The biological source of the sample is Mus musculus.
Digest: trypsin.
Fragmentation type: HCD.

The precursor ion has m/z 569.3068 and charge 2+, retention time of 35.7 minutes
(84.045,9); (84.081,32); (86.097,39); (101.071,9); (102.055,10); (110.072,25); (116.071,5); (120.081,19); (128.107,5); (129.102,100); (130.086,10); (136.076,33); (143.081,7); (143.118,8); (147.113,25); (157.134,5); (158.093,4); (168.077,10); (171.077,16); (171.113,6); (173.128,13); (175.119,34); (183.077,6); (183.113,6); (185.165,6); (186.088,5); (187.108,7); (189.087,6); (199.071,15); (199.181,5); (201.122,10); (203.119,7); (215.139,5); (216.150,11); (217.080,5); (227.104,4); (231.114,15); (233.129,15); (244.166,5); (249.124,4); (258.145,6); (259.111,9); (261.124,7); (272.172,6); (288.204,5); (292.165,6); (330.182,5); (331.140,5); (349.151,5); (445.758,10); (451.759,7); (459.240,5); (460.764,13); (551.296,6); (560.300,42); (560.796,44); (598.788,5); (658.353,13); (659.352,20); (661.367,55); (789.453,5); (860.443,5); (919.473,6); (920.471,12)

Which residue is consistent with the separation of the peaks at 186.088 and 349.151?
Gap of 163.063 observed, consistent with residue mass 163.063 for tyrosine (Y).

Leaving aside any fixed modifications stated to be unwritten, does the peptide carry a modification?
None.

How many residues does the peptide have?
9 residues in total.

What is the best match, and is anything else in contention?
QGYKPFLER - fairly confident

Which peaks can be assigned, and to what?
661.367 -> y5; 560.796 -> parent-17(2+); 560.300 -> parent-18(2+); 86.097 -> imm(L/I); 175.119 -> y1; 136.076 -> imm(Y); 84.081 -> imm(K-17); 120.081 -> imm(F); 168.077 -> b2-18; 102.055 -> imm(E); 84.045 -> imm(E-18); 101.071 -> a1; 186.088 -> b2; 459.240 -> b4-18; 331.140 -> b3-18; 349.151 -> b3; 158.093 -> a2

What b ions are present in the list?
b2 and b3.

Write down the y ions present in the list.
y1 and y5.